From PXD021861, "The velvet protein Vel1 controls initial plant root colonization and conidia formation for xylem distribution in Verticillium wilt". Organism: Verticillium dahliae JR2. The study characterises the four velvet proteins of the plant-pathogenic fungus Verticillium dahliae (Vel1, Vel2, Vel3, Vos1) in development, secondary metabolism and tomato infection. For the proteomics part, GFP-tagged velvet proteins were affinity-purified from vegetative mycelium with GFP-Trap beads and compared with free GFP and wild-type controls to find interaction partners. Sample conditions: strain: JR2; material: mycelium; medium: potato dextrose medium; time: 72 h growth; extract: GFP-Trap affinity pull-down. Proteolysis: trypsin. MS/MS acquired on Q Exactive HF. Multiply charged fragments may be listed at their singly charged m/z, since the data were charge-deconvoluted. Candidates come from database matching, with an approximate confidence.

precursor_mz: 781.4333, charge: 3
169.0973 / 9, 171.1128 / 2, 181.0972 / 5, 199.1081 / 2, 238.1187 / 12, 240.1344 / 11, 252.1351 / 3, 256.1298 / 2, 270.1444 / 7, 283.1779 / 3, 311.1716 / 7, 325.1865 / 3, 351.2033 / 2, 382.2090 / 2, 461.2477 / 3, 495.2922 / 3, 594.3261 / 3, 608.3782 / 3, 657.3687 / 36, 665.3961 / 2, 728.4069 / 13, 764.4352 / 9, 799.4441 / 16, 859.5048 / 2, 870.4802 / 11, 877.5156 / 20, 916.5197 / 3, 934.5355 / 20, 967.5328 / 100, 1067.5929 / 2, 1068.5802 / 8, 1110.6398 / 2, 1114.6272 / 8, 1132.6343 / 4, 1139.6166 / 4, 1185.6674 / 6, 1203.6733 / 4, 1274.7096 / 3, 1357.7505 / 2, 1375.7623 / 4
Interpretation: APTPGGLGLLGPTAATPAAAPVGAASR
Probability correct: 99%
Molecular formula: C103H172N30O32
Calculated mass: 2341.2754 Da
Error: +1.1 ppm
Matched intensity: 96%
Backbone bonds with an ion: 15 of 26
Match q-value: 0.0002
Measured neutral mass: 2341.278 Da
Ion assignments:
| m/z | ion |
|---|---|
| 169.0973 | b2 |
| 171.1128 | internal GL |
| 181.0972 | internal PT-H2O |
| 199.1081 | internal PT |
| 238.1187 | internal TPG-H2O |
| 240.1344 | internal PAA |
| 252.1351 | b3-H2O |
| 256.1298 | internal TPG |
| 270.1444 | b3 |
| 311.1716 | internal PAAA |
| 325.1865 | internal PGGL |
| 382.2090 | internal PGGLG |
| 461.2477 | y5 |
| 495.2922 | internal PGGLGL |
| 594.3261 | b7 |
| 657.3687 | y7 |
| 728.4069 | y8 |
| 764.4352 | b9 |
| 799.4441 | y9 |
| 859.5048 | b10-H2O |
| 870.4802 | y10 |
| 877.5156 | b10 |
| 916.5197 | b11-H2O |
| 934.5355 | b11 |
| 967.5328 | y11 |
| 1068.5802 | y12 |
| 1114.6272 | b13-H2O |
| 1132.6343 | b13 |
| 1139.6166 | y13 |
| 1185.6674 | b14-H2O |
| 1203.6733 | b14 |
| 1274.7096 | b15 |
| 1357.7505 | b16-H2O |
| 1375.7623 | b16 |